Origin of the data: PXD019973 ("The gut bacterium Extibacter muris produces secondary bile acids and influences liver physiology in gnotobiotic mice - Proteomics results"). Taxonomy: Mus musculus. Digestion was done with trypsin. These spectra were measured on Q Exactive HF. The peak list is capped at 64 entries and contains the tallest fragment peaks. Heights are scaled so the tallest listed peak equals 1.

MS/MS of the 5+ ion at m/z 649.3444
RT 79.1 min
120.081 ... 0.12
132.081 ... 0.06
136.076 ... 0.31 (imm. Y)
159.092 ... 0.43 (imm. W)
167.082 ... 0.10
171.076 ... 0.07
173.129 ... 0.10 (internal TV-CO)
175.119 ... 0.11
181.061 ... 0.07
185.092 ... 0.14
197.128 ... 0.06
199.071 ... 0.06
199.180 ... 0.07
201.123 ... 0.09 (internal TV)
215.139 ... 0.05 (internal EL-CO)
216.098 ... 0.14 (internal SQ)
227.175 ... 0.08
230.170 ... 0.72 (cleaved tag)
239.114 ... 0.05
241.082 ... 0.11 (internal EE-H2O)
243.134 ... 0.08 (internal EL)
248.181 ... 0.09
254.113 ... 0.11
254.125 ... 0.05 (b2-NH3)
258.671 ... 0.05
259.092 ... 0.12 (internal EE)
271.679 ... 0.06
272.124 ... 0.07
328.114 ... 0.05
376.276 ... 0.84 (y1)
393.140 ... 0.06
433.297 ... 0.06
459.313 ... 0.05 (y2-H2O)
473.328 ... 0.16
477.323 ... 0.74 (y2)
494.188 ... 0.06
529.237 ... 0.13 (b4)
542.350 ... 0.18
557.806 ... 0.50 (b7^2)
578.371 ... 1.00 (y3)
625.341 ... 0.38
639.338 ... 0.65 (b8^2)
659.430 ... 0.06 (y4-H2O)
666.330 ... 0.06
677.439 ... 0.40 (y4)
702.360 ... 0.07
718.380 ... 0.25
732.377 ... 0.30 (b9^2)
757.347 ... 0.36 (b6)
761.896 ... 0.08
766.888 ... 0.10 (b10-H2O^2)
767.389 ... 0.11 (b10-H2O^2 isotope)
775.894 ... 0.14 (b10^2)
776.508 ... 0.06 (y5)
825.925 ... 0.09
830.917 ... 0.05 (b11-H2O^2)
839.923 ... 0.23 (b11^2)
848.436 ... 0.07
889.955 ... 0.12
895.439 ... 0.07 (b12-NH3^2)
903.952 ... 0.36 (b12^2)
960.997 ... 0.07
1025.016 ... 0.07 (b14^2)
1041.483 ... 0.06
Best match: NREELDK(tmt)YWSQQIEESTTVVTTK(tmt)
Probability correct: 99%
Modified residues: a TMT 6/10/11-plex tag on K7 and a TMT 6/10/11-plex tag on K23
Precursor mass error: -0.5 ppm
Explained intensity: 72%
Protein's organism: Mus musculus
Residues the ladder does not order: N1-E4, L5-D6, I13-E14, E15-T18